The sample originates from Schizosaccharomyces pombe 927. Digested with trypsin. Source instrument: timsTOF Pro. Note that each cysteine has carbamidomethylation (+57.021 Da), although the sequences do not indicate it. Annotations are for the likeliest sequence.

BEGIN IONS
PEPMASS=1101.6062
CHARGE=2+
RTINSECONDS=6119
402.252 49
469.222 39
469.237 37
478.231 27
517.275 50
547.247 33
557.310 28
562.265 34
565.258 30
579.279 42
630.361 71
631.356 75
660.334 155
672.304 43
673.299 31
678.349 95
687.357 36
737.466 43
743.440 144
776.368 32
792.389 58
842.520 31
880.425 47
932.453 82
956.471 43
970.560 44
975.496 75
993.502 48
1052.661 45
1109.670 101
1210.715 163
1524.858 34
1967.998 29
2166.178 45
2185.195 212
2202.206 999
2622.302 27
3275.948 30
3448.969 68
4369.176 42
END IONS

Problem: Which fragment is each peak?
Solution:
| m/z | ion |
|---|---|
| 402.252 | y3 +NIR |
| 517.275 | y4 +D |
| 630.361 | y5 +L |
| 743.440 | y6 +I |
| 842.520 | y7 +V |
| 1052.661 | y9 +PL |
| 1109.670 | y10 +G |
| 1210.715 | y11 +T |
| 1524.858 | y14 +NSI |
| 478.231 | b4 |
| 579.279 | b5 +T |
| 678.349 | b6 +V |
| 792.389 | b7 +N |
| 660.334 | b6-H2O |
| 975.496 | b9-NH3 |

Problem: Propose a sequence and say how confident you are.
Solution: LSYNTVNSITGPLVILDNIR - 99%

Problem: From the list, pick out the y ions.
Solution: y3, y4, y5, y6, y7, y9, y10, y11 and y14.